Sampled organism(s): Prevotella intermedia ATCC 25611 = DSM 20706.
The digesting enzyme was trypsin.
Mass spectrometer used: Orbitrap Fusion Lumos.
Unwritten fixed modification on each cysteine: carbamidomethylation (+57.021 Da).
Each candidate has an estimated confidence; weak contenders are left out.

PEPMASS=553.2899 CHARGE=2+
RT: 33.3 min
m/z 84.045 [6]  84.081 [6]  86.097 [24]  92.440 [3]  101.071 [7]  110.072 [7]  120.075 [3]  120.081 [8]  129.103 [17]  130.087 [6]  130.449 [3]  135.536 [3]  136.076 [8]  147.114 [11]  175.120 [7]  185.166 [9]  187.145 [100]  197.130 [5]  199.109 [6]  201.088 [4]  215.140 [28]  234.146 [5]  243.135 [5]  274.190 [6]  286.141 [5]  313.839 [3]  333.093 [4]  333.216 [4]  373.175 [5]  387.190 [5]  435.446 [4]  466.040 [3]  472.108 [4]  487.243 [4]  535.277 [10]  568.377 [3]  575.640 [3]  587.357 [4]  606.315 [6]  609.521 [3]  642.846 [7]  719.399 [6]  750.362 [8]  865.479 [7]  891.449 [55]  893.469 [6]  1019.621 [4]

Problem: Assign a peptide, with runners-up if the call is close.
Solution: TLGDLASDVSK (confidence 99%)

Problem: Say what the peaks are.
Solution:
84.081,Imm-K-NH3
86.097,Imm-L/I
129.103,y1-H2O
130.087,y1-NH3
147.114,y1
187.145,a2
197.130,b2-H2O
215.140,b2
234.146,y2
286.141,int LGD
333.216,y3
373.175,int ASDV
387.190,b4
535.277,y5
606.315,y6
719.399,y7
891.449,y9